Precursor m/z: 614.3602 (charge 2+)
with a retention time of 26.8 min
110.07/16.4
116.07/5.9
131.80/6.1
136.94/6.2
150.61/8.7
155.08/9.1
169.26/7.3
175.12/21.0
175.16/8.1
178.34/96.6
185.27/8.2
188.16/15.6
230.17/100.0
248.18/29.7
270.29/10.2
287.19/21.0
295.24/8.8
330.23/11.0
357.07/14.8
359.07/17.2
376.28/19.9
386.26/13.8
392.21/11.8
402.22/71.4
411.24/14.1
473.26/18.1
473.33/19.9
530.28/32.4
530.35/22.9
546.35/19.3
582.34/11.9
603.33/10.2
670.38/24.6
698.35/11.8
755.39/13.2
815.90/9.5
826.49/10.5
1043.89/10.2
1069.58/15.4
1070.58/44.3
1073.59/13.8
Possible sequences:
- [TMT6plex]-GDAGPAGPK[TMT6plex] [very strong]
PTMs: a TMT 6/10/11-plex tag on the N-terminus and a TMT 6/10/11-plex tag on K9 | Calculated mass: 1226.7025 Da | Precursor mass error: +2.7 ppm | Matched intensity: 39% | Source protein: Collagen alpha-1(I) chain (COL1A1, P02452) | Position in protein: 278-286 | Species: Homo sapiens | Order taken from the database: P5-A6
Peaks accounted for: 230.17: whole tag, 287.19: b1, 376.28: y1, 402.22: b2, 473.26: b3, 473.33: y2, 530.28: b4, 530.35: y3, 755.39: b7, 826.49: y7

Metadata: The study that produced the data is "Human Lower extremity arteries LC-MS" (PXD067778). Derived from Homo sapiens. Experimental condition: material: lower extremity artery. Protein cleavage by trypsin. Instrument used: TripleTOF 5600. Fragmentation used: HCD.